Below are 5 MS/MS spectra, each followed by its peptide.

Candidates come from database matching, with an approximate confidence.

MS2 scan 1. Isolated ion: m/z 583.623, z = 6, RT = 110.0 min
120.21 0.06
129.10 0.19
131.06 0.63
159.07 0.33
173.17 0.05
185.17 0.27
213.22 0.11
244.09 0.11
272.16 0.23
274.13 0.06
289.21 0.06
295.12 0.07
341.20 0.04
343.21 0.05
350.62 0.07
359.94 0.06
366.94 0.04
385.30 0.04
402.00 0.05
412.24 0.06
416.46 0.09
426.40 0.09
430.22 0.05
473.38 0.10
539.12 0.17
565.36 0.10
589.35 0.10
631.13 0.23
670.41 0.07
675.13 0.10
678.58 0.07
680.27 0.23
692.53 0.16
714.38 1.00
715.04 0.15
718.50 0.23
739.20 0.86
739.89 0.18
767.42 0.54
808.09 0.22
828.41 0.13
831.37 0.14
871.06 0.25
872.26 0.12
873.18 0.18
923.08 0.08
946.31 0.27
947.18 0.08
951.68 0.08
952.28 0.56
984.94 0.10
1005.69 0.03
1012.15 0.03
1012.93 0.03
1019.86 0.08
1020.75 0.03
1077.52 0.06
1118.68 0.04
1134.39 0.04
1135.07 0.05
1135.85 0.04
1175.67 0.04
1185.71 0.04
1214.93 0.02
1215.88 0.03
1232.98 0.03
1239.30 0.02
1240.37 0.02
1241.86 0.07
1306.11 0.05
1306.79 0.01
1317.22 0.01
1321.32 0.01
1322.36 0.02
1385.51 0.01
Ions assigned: imm F at 120.21, a2 at 131.06, b2 at 159.07, y2-NH3 or b6++ at 272.16, b3 at 274.13, y2 at 289.21, y4++ at 295.12, y5++ at 359.94, b5-H2O at 412.24, y6++ at 416.46, y3 at 426.40, b5 at 430.22, y4 at 589.35, y10++ at 675.13, y15+++ at 680.27, y5 or y16+++ at 718.50, y11++ at 739.20, y12++ at 808.09, y19+++ at 828.41, y6 at 831.37, y20+++ at 871.06, y22+++ at 923.08, y23+++ at 952.28, y24+++ at 984.94, y17++ at 1134.39, y19++ at 1241.86
Peptide matches:
* SADGVIVSGVKDVDDFFEHERTFLLEYHNR selected as M+2 99%
Molecular formula: C156H232N42O50
Monoisotopic mass: 3493.6902 Da
Protein match: Sorting nexin-6 (SNX6, Q9UNH7)
Residues: 194-223

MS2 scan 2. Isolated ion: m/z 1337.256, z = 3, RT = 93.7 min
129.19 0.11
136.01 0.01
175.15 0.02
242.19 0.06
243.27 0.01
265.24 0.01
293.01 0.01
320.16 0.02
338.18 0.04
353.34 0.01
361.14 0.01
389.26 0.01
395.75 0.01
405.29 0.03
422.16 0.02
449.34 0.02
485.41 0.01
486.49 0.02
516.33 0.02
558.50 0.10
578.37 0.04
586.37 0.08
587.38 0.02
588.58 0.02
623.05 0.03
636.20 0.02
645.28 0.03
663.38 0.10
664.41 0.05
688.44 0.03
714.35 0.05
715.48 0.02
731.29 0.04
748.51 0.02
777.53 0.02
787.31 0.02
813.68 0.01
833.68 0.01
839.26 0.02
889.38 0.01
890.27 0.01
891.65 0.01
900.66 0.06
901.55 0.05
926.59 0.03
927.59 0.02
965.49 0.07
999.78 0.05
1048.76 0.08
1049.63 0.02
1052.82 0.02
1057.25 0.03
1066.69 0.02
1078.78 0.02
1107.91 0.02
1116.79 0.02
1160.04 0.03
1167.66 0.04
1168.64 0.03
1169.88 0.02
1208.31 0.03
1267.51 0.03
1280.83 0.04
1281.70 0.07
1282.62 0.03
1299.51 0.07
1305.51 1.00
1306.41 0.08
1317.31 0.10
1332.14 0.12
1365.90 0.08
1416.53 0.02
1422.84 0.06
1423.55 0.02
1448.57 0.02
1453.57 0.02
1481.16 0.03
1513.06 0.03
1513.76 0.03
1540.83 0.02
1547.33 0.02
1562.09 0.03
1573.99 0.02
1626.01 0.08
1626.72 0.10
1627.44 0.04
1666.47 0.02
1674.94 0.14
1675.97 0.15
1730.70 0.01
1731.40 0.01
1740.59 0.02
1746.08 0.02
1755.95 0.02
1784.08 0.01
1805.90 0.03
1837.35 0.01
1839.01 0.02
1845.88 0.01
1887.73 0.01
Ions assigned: y1 at 175.15, b2 at 242.19, y6++ at 338.18, b3 at 405.29, y10++ at 558.50, y11++ at 623.05, b5-H2O at 645.28, b5 at 663.38, b5 M+1 at 664.41, y18-H3PO4++ at 999.78, y18++ at 1048.76, y29+++ at 1116.79, b9 at 1167.66, b9 M+1 at 1168.64, y21++ at 1208.31, b10 at 1280.83, y22++ at 1281.70, y23++ at 1317.31, y24++ at 1365.90, b27-H3PO4++ at 1562.09, y28++ at 1626.01
Peptide matches:
* LKYEEPEYDIPAFGFDS[+79.9663]EPELSEEPVEDRASGER 90%
Molecular formula: C173H254N41O67P
Monoisotopic mass: 4008.7466 Da
Protein match: SH3 and PX domain-containing protein 2A (SH3PXD2A, Q5TCZ1)
Residues: 551-584

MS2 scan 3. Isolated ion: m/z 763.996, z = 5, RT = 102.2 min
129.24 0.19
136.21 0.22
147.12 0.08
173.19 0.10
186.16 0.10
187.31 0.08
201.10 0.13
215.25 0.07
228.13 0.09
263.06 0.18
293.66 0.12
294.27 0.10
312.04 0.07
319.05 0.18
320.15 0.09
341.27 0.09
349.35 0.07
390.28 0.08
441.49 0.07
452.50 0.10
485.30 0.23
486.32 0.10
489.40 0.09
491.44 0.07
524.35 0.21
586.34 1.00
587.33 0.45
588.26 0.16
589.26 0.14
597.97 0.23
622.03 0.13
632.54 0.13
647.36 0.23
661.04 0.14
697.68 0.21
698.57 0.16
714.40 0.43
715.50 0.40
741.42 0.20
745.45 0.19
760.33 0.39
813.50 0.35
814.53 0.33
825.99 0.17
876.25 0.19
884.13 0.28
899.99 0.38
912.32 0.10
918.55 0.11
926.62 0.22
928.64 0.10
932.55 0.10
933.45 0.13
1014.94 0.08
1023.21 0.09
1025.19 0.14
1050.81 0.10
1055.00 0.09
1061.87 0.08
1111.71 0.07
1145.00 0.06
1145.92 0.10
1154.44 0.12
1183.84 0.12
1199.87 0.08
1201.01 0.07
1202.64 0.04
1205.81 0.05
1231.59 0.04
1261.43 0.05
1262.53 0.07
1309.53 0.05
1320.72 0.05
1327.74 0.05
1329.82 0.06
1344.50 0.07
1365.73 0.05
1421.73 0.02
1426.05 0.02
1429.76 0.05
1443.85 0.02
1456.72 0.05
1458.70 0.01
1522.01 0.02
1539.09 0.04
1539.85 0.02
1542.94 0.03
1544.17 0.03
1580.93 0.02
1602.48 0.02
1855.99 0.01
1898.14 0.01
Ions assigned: y1-H2O at 129.24, imm Y at 136.21, y1 at 147.12, a2 at 173.19, b2 at 201.10, y2 at 294.27, b10++ at 524.35, b11++ at 597.97, b12++ at 647.36, y11++ at 661.04, precursor-H2O^5 at 760.33, b17++ at 912.32, y16++ at 932.55, b9 at 933.45, y18++ at 1025.19, b20++ or b29+++ at 1061.87, y20-H2O++ at 1145.00, y20++ at 1154.44, y22++ at 1261.43, y11 at 1320.72
Peptide matches:
* LSLHRTPAGNFVTLEEGKGDLEEYGQDLLHTVFK selected as M+2 90%
Molecular formula: C171H265N45O54
Monoisotopic mass: 3812.9374 Da
Protein match: Nicotinamide phosphoribosyltransferase (NAMPT, P43490)
Residues: 430-463

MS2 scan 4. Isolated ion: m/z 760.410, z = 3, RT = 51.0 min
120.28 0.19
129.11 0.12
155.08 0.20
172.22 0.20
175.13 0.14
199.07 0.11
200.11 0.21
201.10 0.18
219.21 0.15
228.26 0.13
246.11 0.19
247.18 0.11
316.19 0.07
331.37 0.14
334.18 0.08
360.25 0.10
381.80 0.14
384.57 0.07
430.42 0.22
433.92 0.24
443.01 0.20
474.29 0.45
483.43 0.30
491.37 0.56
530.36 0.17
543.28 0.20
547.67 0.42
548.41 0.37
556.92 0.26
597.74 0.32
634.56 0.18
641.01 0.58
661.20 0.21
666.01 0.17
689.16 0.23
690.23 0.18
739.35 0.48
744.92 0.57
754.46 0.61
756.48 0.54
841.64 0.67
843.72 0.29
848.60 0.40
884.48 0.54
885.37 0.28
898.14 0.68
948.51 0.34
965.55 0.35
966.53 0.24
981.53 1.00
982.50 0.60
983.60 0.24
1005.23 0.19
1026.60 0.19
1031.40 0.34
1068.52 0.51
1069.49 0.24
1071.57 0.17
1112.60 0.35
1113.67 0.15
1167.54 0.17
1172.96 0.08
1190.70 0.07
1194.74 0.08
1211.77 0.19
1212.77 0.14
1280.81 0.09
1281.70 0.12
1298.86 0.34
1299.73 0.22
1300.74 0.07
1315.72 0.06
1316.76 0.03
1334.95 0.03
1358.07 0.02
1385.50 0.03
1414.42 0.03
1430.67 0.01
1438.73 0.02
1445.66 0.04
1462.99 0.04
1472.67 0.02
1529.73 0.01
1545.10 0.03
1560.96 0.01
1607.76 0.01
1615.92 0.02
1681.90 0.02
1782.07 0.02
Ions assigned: imm F at 120.28, a2 at 200.11, y2 at 219.21, b2 at 228.26, y3-NH3 at 316.19, b8++ at 433.92, y8++ at 443.01, b9++ at 483.43, y9++ at 491.37, b10++ at 556.92, b12-H2O++ at 641.01, y18+++ at 661.20, precursor-H2O+++ at 754.46, y8 at 884.48, y8 M+1 at 885.37, b9-NH3 at 948.51, b9 at 965.55, b9 M+1 at 966.53, y9 at 981.53, y9 M+1 at 982.50, y19++ at 1026.60, b19++ at 1031.40, y10 at 1068.52, y10 M+1 at 1069.49, b10 at 1112.60, b10 M+1 at 1113.67, y11 at 1167.54, b11-NH3 at 1194.74, b11 at 1211.77, b11 M+1 at 1212.77, b12-H2O at 1280.81, b12-NH3 at 1281.70, b12 at 1298.86, b12 M+1 at 1299.73
Peptide matches:
* QVAVRPQSVFVSPPPKDNNLS 90%
Molecular formula: C101H163N29O31
Monoisotopic mass: 2278.2070 Da
Protein match: SH3 and PX domain-containing protein 2A (SH3PXD2A, Q5TCZ1)
Residues: 974-994

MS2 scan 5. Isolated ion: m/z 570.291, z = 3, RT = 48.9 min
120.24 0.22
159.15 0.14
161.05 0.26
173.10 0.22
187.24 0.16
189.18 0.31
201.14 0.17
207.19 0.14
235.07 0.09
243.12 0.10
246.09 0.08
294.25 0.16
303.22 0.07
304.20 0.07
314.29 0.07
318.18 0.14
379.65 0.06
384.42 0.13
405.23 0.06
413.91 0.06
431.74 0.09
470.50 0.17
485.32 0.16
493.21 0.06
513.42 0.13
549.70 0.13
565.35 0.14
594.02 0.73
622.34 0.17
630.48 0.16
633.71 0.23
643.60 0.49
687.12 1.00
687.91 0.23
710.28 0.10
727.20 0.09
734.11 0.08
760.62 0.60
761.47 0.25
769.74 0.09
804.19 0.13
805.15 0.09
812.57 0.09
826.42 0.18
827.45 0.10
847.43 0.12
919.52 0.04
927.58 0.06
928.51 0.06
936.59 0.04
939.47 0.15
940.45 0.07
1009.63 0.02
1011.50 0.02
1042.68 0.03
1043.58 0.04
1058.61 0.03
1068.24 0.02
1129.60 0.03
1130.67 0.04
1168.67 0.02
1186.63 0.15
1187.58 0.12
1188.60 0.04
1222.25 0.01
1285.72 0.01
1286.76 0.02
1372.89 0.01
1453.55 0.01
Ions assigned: imm F at 120.24, a2 at 161.05, b2 at 189.18, y2 at 303.22, b3-H2O at 318.18, b4-H2O at 405.23, y4 or b10++ at 513.42, y10++ at 565.35, y11++ at 594.02, y12++ at 643.60, y13++ at 687.12, y14++ at 760.62, y15++ at 804.19, y7 at 812.57, y8 at 927.58, y9 at 1042.68, y10 at 1129.60, y11-H2O at 1168.67, y11 at 1186.63, y11 M+1 at 1187.58, y12 at 1285.72, y13 at 1372.89
Peptide matches:
* TSFSVGSDDELGPIRK selected as M+1 99%
Molecular formula: C73H118N20O27
Monoisotopic mass: 1706.8475 Da
Protein match: Rho GTPase-activating protein 35 (ARHGAP35, Q9NRY4)
Residues: 1173-1188

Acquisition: The sample was prepared from Homo sapiens. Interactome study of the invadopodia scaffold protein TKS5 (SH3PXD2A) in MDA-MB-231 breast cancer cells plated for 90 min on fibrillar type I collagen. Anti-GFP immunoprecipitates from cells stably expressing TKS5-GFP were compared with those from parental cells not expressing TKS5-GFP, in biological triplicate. The proteins were cleaved with trypsin. The instrument was Orbitrap Fusion, and the fragmentation method was HCD. Fragment masses are of low resolution, good to about 0.5 m/z.